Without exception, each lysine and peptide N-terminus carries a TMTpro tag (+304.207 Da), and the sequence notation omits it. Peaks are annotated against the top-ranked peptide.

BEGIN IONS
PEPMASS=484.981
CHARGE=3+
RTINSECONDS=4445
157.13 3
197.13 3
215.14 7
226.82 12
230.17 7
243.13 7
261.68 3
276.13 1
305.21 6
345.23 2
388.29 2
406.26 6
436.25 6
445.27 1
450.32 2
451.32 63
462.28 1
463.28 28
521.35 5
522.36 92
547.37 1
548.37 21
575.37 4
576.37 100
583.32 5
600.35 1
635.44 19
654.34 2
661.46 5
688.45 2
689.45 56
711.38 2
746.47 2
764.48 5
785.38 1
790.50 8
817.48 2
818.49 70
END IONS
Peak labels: 451.32 y1 | 522.36 y2 | 261.68 y2++ | 635.44 y3 | 764.48 y4 | 406.26 b1 | 463.28 b2 | 576.37 b3 | 689.45 b4 | 818.49 b5 | 746.47 y4-H2O | 445.27 b2-H2O | 548.37 a3 | 661.46 a4 | 790.50 a5 | 215.14 int. LE-CO | 243.13 int. LE | 305.21 cleaved tag
Proposed sequence: TGLLEIAK
Estimated confidence: toss-up
Other candidates: TGLLELAK (long shot)
I/L variants: identical fragment masses.
Observed mass: 1451.921 Da

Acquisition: Sample species: Bdellovibrio bacteriovorus HD100. Digest: trypsin. Measurements were performed with Orbitrap Fusion Lumos as the instrument.